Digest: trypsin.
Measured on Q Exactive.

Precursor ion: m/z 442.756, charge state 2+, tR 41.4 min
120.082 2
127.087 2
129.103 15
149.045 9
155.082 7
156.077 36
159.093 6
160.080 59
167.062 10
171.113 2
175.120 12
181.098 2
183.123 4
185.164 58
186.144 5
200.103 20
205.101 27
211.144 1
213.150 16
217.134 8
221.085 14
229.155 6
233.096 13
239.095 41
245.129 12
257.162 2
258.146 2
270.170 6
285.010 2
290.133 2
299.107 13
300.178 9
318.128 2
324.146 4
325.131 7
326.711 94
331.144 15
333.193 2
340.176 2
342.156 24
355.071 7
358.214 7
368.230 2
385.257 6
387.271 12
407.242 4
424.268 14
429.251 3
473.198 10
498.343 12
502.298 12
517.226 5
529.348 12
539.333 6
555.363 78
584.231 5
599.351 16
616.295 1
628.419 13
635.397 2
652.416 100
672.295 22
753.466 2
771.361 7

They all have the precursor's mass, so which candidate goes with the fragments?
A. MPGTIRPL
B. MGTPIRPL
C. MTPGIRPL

C - MTPGIRPL. The number of matched b and y ions is 4 for A, 4 for B and 8 for C.

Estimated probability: 0.99
Fragment annotation:
652.42	y6+
326.71	y6++
555.36	y5+
205.10	a2+
424.27	internal PGIR
233.10	b2+
498.34	y4+
385.26	y3+
229.16	y2+
753.47	y7+
368.23	y3-NH3+
211.14	y2-H2O+